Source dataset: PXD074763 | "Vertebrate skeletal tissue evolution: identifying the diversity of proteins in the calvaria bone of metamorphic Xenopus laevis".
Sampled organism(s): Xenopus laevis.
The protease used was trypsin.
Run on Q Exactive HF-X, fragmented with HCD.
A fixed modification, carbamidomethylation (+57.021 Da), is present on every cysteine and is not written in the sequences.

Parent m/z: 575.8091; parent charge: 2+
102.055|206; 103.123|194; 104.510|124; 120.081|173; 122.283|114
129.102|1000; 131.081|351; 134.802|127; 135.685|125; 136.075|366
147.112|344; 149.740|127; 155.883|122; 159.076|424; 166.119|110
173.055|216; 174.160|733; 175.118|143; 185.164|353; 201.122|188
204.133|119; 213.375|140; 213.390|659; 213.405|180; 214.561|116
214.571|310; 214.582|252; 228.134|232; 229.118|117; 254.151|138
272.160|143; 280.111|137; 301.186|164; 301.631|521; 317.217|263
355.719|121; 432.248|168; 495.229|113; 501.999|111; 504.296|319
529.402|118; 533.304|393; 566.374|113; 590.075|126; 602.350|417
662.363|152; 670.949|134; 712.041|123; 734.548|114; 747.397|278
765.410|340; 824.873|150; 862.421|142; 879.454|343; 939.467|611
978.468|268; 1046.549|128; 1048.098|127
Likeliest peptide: SALNYGIDLGK
Conf.: secure, 99%
Runners-up: none
Elemental formula: C51H83N13O17
Theoretical neutral mass: 1149.6030 Da
Intensity explained: 36%
Bonds covered: 8 of 10
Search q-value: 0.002
Observed mass: 1149.604 Da
Peptide ends: one end was not made by the enzyme
Identified fragments: 129.102 y_1-H2O; 131.081 a_2; 136.075 immonium Y; 147.112 y_1; 159.076 b_2; 204.133 y_2; 254.151 b_3-H2O; 272.160 b_3; 317.217 y_3; 432.248 y_4; 602.350 y_6; 747.397 y_7-H2O; 765.410 y_7; 862.421 y_8-NH3; 879.454 y_8; 1046.549 y_10-NH3